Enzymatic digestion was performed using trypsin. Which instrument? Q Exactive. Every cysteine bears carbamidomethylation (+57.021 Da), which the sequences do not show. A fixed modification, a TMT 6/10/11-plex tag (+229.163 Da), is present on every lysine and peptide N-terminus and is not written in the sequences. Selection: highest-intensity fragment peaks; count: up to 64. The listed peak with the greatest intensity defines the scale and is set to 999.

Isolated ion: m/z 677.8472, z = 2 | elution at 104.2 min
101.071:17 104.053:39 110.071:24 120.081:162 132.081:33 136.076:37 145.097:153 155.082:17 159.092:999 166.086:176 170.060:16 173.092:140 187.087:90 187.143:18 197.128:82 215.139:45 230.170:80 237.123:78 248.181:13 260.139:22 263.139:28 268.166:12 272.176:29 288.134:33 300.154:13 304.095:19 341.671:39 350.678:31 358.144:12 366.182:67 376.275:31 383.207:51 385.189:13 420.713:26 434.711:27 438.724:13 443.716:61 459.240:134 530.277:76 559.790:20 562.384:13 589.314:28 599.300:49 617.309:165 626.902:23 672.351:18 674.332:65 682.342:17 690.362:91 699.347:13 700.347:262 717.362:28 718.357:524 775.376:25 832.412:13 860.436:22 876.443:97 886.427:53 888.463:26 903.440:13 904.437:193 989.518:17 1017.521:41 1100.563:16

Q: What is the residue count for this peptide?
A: Residues: 11.

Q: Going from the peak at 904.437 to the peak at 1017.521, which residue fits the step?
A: The difference is 113.084, which corresponds to leucine or isoleucine (L/I), residue mass 113.084.

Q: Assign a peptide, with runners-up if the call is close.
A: GGDASTWLTAF [0.99]

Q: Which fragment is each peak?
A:
| m/z | ion |
|---|---|
| 120.081 | F immonium |
| 145.097 | int(TA-CO) |
| 155.082 | int(TA-H2O) |
| 159.092 | W immonium |
| 166.086 | y_1 |
| 173.092 | int(TA) |
| 187.143 | int(LT-CO) |
| 197.128 | int(LT-H2O) |
| 215.139 | int(LT) |
| 230.170 | tag ion |
| 237.123 | y_2 |
| 260.139 | int(TW-CO) |
| 288.134 | int(TW) |
| 459.240 | b_3 |
| 530.277 | b_4 |
| 589.314 | a_5 |
| 599.300 | b_5-H2O |
| 617.309 | b_5 |
| 690.362 | a_6 |
| 700.347 | b_6-H2O |
| 718.357 | b_6 |
| 876.443 | a_7 |
| 886.427 | b_7-H2O |
| 904.437 | b_7 |
| 1017.521 | b_8 |
| 1100.563 | b_9-H2O |

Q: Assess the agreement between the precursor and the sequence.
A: A theoretical m/z of 677.8457 puts the error at +2.3 ppm.

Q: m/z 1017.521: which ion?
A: m/z 1017.521: b_8, the first 8 residues (GGDASTWL), charge 1+.